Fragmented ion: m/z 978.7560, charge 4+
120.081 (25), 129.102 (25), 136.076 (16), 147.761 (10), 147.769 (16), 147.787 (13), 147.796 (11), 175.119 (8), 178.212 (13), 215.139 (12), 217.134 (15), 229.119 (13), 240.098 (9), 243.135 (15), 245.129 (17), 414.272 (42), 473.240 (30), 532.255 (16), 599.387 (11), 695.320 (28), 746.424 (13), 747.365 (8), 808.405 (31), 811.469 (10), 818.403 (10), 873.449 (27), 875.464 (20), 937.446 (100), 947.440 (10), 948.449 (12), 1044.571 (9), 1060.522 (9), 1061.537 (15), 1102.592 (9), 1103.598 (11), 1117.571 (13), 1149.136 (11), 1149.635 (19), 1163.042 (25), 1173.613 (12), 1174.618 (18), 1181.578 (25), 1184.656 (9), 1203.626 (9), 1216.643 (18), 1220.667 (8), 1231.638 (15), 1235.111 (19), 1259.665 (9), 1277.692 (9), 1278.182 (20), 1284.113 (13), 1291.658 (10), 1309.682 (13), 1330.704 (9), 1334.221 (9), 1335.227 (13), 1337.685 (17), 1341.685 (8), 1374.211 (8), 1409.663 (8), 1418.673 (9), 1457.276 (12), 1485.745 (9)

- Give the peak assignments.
  F immonium (120.081); y1-H2O (129.102); Y immonium (136.076); internal IE-CO (215.139); internal PF-CO (217.134); internal ID (229.119); internal IE (243.135); internal PF (245.129); y4 (414.272); internal PFLD (473.240); b4 (532.255); y6 (599.387); b5 (695.320); y7 (746.424); b6 (808.405); y8-CH4SO (811.469); y24³⁺ (873.449); y8 (875.464); b7 (937.446); y18²⁺ (1044.571); y10 (1102.592); y10+i (1103.598); b9-CH4SO (1117.571); b9 (1181.578); y22-CH4SO²⁺ (1184.656); y32³⁺ (1203.626); y22²⁺ (1216.643); y11 (1231.638); b21²⁺ (1235.111); y24-CH4SO²⁺ (1277.692); y24-CH4SO²⁺+i (1278.182); b22²⁺ (1291.658); y24²⁺ (1309.682); y12 (1330.704); b11 (1409.663)

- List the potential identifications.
  M[+15.9949]RIDYIEPFLDAASSVLRDM[+15.9949]LLVENIEM[+15.9949]GKPGLK - near certain

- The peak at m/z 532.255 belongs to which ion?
  Ion b4 is the peak at m/z 532.255: the first 4 residues (MRID), charge 1+.

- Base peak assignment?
  The annotation at m/z 937.446 is b7, which stands for the first 7 residues (MRIDYIE), charge 1+.

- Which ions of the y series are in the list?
  y4, y6, y7, y8, y10, y11, y12, y18, y22, y24 and y32.